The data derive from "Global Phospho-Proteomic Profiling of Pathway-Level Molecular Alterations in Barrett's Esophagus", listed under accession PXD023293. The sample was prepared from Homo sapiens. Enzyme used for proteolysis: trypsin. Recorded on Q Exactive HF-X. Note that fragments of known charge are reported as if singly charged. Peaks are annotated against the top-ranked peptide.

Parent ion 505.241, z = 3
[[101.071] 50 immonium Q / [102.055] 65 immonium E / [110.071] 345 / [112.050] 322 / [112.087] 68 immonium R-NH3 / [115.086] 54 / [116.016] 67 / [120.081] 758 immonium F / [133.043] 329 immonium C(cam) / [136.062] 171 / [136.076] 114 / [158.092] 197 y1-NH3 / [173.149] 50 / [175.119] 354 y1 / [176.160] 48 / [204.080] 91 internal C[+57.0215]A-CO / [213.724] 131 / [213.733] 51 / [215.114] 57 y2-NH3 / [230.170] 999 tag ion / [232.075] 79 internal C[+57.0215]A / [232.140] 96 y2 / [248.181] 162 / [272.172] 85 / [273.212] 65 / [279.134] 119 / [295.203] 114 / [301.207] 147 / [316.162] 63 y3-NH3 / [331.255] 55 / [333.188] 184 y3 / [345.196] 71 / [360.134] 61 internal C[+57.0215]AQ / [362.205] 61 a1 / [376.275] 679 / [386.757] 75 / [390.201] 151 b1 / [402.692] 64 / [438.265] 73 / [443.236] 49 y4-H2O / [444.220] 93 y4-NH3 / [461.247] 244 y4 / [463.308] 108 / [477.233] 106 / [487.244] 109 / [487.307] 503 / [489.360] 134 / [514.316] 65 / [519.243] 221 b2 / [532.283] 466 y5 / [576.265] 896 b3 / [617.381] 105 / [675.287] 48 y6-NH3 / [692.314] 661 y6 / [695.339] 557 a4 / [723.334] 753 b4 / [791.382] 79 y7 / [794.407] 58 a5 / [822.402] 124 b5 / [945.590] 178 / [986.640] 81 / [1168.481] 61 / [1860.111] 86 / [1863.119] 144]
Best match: [+229.1629]-C[+57.0215]EGFVC[+57.0215]AQTGR
Match probability: 99%
Lower-ranked matches: none found
Chemical formula: C59[13C]4H101N18[15N]O20S2; Share of listed intensity explained: 63%; Bond coverage: 10 of 10; From protein: Complement component C8 beta chain (C8B, P07358); Residues: 122-132; Species: Homo sapiens; Measured neutral mass: 1512.701 Da; Order not fixed by the main ion series: none